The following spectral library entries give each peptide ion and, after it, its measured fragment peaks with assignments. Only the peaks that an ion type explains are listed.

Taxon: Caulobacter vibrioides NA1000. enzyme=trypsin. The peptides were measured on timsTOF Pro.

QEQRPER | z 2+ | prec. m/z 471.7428
258.111 : 0.014 [b2]; 334.185 : 0.011 [y5-H2O^2]; 334.674 : 0.014 [y5-NH3^2]; 401.214 : 0.101 [y3]; 525.237 : 0.026 [b4-NH3]; 540.288 : 0.012 [y4-NH3]
542.267 : 0.021 [b4]; 668.344 : 0.022 [y5-NH3]; 685.370 : 0.054 [y5]; 768.357 : 0.040 [b6]; 942.474 : 1.000 [parent]
P(correct): 0.90